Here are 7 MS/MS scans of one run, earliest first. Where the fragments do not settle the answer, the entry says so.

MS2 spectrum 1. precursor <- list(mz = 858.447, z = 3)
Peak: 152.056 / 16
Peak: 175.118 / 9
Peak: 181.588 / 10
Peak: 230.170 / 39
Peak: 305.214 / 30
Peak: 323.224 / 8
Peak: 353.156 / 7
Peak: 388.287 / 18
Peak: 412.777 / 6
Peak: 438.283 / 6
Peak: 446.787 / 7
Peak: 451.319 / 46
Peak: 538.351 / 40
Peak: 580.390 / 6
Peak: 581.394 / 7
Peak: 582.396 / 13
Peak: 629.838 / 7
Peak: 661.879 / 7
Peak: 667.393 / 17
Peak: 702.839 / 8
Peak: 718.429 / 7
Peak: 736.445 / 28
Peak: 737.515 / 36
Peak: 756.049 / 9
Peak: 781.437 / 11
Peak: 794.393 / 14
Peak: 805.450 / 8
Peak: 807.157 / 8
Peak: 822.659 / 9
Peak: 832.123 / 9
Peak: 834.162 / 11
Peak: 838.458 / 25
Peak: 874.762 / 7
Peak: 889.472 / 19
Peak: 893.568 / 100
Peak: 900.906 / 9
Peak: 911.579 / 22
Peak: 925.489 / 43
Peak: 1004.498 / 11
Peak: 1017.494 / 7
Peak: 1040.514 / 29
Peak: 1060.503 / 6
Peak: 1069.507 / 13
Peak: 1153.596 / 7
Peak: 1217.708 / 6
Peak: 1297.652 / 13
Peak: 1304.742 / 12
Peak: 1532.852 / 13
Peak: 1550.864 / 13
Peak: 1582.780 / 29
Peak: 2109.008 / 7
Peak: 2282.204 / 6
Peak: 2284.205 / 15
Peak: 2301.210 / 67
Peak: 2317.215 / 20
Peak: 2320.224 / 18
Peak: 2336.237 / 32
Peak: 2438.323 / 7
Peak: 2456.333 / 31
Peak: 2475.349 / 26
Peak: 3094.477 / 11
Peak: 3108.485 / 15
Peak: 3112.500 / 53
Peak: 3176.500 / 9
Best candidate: [TMTpro]-K[TMTpro]SSPS[Phospho]TGSLDSGNESK[TMTpro] [weak] or [TMTpro]-K[TMTpro]SSPST[Phospho]GSLDSGNESK[TMTpro] [very weak] or [TMTpro]-K[TMTpro]SS[Phospho]PSTGSLDSGNESK[TMTpro] [very weak] or [TMTpro]-K[TMTpro]SSPSTGS[Phospho]LDSGNESK[TMTpro] [very weak]
Same sequence; the site is what is uncertain.
Peak labels, taking the likeliest candidate: 893.57 = b3-H2O+, 451.32 = y1+, 925.49 = y6+, 538.35 = y2+, 737.52 = b1+, 305.21 = tag ion, 1040.51 = y7+, 838.46 = y5+, 911.58 = b3+, 667.39 = y3+, 1550.86 = b10-H3PO4+, 1297.65 = y10+, 781.44 = y4+, 718.43 = b9-H3PO4++, 1153.60 = y8+, 661.88 = b8-H3PO4++, 629.84 = b6-H2O++, 412.78 = b2++

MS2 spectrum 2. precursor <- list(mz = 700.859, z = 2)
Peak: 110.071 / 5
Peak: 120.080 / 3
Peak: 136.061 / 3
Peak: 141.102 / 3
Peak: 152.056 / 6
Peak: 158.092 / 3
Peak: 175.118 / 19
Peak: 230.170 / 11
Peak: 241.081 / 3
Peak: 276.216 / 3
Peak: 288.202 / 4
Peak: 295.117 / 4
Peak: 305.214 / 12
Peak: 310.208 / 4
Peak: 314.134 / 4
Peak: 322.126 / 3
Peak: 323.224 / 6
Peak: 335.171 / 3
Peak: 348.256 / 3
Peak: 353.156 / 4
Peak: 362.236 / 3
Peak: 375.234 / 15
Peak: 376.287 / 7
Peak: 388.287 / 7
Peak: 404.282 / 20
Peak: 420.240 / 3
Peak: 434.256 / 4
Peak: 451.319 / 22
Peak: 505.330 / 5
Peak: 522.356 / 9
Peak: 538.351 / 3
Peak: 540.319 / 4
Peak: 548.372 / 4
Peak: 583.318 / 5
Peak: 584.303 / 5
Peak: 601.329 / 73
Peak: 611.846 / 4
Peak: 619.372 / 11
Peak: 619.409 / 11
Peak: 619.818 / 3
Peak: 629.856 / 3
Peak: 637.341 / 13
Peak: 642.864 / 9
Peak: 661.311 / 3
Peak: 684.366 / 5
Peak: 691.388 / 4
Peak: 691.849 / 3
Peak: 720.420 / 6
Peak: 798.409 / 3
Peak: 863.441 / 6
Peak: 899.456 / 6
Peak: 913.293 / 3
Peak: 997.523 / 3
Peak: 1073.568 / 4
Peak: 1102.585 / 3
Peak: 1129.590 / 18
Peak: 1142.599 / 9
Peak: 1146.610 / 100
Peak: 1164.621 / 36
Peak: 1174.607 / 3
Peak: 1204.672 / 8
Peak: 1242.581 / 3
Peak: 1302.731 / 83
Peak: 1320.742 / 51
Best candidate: [TMTpro]-VTNT[Phospho]PESLR [very strong]
Peak labels: 601.33 = y5+, 404.28 = b1+, 175.12 = y1+, 375.23 = y3+, 305.21 = tag ion, 619.37 = b3+, 376.29 = a1+, 899.46 = y8-H3PO4+, 684.37 = y6-H3PO4+, 583.32 = y5-H2O+, 505.33 = b2+, 584.30 = y5-NH3+, 288.20 = y2+, 314.13 = internal-PES, 798.41 = y7-H3PO4+, 158.09 = y1-NH3+, 691.85 = p-H2O++

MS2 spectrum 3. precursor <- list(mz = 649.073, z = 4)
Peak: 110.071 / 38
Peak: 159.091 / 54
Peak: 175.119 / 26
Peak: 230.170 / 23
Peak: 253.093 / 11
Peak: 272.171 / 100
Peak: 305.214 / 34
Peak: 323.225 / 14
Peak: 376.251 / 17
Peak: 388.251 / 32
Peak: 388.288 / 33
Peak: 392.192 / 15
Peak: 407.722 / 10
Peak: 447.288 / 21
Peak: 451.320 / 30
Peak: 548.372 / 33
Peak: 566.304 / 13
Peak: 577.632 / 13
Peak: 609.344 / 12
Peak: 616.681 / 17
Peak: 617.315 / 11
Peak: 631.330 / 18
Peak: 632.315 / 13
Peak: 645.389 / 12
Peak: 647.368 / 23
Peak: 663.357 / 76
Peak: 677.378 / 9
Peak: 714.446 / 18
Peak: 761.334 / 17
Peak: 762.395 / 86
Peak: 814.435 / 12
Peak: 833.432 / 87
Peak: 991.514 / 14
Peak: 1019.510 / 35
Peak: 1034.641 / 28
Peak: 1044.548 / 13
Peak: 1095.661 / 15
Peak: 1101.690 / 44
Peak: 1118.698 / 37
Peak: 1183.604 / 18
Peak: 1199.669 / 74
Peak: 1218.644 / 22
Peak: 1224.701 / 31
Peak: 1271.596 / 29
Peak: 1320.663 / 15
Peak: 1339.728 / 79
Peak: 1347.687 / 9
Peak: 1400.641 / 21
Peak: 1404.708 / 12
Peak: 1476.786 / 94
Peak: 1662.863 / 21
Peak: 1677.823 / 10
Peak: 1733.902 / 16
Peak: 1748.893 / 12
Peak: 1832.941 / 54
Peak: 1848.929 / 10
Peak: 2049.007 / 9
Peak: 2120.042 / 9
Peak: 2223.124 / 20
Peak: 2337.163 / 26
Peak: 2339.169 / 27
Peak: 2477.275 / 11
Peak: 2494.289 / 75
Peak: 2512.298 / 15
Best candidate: [TMTpro]-AAAEDAWHDEK[TMTpro]PPQS[Phospho]PR [very strong]
Peak labels: 272.17 = y2+, 1476.79 = y10-H3PO4+, 833.43 = b6+, 762.40 = b5+, 1339.73 = y9-H3PO4+, 663.36 = y6-H3PO4+, 1832.94 = b11+, 159.09 = immonium W, 110.07 = immonium H, 1019.51 = b7+, 305.21 = tag ion, 1224.70 = y8-H3PO4+, 1271.60 = b9+, 175.12 = y1+, 647.37 = b4+, 447.29 = b2+, 1400.64 = b10+, 1662.86 = y11-H3PO4+, 761.33 = y6+, 376.25 = b1+, 1733.90 = y12-H3PO4+, 1095.66 = y7-H3PO4+, 991.51 = a7+, 566.30 = y5-H3PO4+, 814.44 = internal-HDEK[TMTpro], 253.09 = internal-HD, 1848.93 = y13-H3PO4+, 677.38 = internal-DEK[TMTpro], 2120.04 = y16-H3PO4+, 2049.01 = y15-H3PO4+

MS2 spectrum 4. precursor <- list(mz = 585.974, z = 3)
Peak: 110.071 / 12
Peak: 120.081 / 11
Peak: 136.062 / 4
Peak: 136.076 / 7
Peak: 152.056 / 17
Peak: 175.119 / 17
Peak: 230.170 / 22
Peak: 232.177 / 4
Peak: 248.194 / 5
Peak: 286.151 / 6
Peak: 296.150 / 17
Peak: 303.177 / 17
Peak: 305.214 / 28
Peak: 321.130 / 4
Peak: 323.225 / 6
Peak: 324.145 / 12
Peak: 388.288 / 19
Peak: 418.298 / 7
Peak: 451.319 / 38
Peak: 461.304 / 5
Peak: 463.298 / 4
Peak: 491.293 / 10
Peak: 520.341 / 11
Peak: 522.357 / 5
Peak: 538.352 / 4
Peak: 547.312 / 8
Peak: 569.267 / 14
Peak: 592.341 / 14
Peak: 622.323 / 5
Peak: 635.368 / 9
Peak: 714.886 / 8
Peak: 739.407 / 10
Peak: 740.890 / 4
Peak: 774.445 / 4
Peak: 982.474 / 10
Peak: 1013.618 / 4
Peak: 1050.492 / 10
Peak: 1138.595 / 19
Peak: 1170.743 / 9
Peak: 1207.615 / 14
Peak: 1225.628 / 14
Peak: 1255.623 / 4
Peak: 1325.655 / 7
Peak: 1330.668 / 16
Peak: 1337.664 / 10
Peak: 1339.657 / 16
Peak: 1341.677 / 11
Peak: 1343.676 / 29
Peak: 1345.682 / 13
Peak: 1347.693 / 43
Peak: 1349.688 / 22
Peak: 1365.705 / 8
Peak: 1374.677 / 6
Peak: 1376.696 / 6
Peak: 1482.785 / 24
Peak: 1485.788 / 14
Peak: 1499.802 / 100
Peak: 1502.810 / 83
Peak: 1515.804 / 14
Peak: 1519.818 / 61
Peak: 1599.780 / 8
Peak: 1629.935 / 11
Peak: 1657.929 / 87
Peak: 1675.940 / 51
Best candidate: [TMTpro]-WTFQRDS[Phospho]K[TMTpro] [strong]
Peak labels: 451.32 = y1+, 305.21 = tag ion, 1138.60 = b6+, 592.34 = b2+, 1207.62 = b7-H3PO4+, 120.08 = immonium F, 520.34 = y2-H3PO4+, 739.41 = b3+, 491.29 = b1+, 635.37 = y3-H3PO4+, 463.30 = a1+

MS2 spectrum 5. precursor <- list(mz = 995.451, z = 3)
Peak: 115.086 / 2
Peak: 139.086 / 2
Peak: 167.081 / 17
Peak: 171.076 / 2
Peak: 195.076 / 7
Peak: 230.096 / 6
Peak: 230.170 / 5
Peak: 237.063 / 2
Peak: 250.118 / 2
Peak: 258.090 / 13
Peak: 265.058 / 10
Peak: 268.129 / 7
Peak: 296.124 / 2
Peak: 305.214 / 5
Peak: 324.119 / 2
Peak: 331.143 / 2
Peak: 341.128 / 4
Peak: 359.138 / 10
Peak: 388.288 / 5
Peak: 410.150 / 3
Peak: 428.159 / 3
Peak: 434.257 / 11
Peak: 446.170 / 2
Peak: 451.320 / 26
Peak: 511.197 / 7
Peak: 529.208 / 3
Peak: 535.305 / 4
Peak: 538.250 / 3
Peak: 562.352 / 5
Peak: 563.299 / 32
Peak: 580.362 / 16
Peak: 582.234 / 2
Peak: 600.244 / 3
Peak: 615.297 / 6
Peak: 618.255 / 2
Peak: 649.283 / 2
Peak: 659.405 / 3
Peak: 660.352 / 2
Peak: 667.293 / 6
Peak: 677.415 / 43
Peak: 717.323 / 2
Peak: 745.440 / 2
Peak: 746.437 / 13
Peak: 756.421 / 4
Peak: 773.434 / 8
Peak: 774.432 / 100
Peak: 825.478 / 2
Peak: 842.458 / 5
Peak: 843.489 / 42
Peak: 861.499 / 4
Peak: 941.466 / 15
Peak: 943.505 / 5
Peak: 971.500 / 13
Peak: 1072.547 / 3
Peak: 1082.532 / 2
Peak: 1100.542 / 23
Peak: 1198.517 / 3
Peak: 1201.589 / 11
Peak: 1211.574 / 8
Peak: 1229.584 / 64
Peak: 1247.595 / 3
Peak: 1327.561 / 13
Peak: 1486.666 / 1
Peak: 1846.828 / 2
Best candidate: [TMTpro]-EEPLS[Phospho]EEEPC[Carbamidomethyl]TSTAVPS[Phospho]PEK[TMTpro] [very strong]
Peak labels: 1229.58 = b8-H3PO4+, 677.42 = y3+, 843.49 = y5-H3PO4+, 563.30 = b2+, 451.32 = y1+, 1100.54 = b7-H3PO4+, 580.36 = y2+, 941.47 = y5+, 746.44 = y4-H3PO4+, 258.09 = internal-PC[Carbamidomethyl], 1327.56 = b8+, 971.50 = b6-H3PO4+, 434.26 = b1+, 265.06 = internal-PS[Phospho], 359.14 = internal-PC[Carbamidomethyl]T, 773.43 = b4+, 230.10 = internal-PC[Carbamidomethyl]-CO, 305.21 = tag ion, 842.46 = b5-H3PO4+, 562.35 = y2-H2O+, 535.31 = a2+, 341.13 = internal-PC[Carbamidomethyl]T-H2O, 659.41 = y3-H2O+, 1198.52 = b7+, 660.35 = b3+, 745.44 = a4+, 618.26 = internal-PC[Carbamidomethyl]TSTA, 1846.83 = b14-H3PO4+, 446.17 = internal-PC[Carbamidomethyl]TS, 237.06 = internal-PS[Phospho]-CO, 1486.67 = b10-H3PO4+

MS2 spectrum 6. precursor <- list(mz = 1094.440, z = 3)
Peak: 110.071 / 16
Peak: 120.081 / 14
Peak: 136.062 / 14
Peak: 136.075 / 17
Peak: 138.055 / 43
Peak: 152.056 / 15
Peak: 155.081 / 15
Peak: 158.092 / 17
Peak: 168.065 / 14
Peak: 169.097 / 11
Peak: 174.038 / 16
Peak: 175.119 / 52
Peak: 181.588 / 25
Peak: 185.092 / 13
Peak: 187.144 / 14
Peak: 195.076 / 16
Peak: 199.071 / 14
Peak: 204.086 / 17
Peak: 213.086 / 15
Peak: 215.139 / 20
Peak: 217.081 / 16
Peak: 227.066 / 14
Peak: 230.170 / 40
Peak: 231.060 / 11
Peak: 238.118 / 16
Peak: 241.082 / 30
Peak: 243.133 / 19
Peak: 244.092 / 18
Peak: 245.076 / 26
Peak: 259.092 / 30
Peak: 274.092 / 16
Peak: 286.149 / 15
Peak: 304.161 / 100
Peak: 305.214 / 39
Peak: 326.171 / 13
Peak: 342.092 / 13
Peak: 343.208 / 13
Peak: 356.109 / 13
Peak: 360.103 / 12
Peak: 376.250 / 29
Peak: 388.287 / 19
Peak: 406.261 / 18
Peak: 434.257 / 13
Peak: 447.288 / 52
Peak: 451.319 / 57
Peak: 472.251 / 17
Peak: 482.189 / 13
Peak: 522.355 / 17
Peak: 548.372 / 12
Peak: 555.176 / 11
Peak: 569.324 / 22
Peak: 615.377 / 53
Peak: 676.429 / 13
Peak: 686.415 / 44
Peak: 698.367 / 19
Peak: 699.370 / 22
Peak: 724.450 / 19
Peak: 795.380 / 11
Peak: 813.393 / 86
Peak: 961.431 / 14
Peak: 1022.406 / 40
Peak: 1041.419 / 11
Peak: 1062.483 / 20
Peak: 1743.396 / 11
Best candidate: [TMTpro]-TYEDM[Oxidation]TLEELEENEDEFS[Phospho]EEDER [moderate] or [TMTpro]-TYEDM[Oxidation]T[Phospho]LEELEENEDEFSEEDER [very weak]
Same sequence; the site is what is uncertain.
Peak labels, taking the likeliest candidate: 304.16 = y2+, 813.39 = b4+, 175.12 = y1+, 1022.41 = y8-H3PO4+, 305.21 = tag ion, 569.32 = b2+, 698.37 = b3+, 406.26 = b1+, 136.08 = immonium Y, 158.09 = y1-NH3+, 286.15 = y2-H2O+, 120.08 = immonium F, 555.18 = internal-YEDM[Oxidation], 795.38 = b4-H2O+

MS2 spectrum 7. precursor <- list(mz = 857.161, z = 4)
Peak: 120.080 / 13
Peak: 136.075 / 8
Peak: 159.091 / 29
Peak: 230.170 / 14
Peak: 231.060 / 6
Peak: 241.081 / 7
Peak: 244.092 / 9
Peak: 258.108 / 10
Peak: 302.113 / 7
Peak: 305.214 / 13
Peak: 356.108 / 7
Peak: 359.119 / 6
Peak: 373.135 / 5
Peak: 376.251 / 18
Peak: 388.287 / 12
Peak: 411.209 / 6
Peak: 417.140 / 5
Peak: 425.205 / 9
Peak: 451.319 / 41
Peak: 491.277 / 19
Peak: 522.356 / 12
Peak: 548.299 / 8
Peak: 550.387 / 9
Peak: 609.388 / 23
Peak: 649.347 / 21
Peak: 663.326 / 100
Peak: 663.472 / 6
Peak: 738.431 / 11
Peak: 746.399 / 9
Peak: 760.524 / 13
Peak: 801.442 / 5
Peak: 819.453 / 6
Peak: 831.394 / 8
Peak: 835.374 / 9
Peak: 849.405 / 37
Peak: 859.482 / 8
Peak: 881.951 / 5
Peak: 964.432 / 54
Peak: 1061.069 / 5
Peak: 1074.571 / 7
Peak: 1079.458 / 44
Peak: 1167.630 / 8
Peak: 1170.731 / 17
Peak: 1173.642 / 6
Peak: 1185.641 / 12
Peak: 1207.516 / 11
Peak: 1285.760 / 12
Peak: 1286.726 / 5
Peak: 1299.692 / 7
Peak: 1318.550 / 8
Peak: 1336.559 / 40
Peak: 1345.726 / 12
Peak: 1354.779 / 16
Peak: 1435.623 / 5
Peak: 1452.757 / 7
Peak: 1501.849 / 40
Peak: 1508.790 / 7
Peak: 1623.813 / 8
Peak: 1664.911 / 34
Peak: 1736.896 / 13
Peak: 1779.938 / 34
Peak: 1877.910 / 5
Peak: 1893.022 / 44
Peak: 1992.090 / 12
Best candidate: [TMTpro]-ADGDWDDQEVLDYFS[Phospho]DK[TMTpro]ESAK[TMTpro] [very strong]
Peak labels: 663.33 = b4+, 964.43 = b6+, 1893.02 = y11-H3PO4+, 1079.46 = b7+, 451.32 = y1+, 1336.56 = b9+, 1501.85 = y8-H3PO4+, 849.41 = b5+, 1779.94 = y10-H3PO4+, 1664.91 = y9-H3PO4+, 159.09 = immonium W, 609.39 = y3+, 491.28 = b2+, 376.25 = b1+, 1170.73 = y5+, 1354.78 = y7-H3PO4+, 120.08 = immonium F, 305.21 = tag ion, 1285.76 = y6+, 522.36 = y2+, 1992.09 = y12-H3PO4+, 1207.52 = b8+, 738.43 = y4+, 258.11 = internal-QE, 244.09 = internal-DQ, 548.30 = b3+, 1318.55 = b9-H2O+, 831.39 = b5-H2O+, 136.08 = immonium Y, 302.11 = internal-DW, 1452.76 = y7+, 359.12 = internal-DDQ, 231.06 = internal-DD, 1435.62 = b10+, 417.14 = internal-DWD, 1061.07 = y13-H3PO4++, 1877.91 = y10+, 373.14 = internal-DQE, 881.95 = y9++

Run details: The sample comes from Mus musculus. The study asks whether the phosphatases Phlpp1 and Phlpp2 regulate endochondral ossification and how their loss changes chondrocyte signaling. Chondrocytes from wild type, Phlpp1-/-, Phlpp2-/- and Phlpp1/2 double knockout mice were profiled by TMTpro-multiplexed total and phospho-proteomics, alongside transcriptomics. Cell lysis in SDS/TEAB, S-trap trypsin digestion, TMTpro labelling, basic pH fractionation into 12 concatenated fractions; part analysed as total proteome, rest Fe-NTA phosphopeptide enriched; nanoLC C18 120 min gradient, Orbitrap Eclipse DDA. Conditions of this sample: material: chondrocytes; extract: phosphopeptide enriched (Fe-NTA); fraction: 12. Proteins were subjected to digestion with trypsin.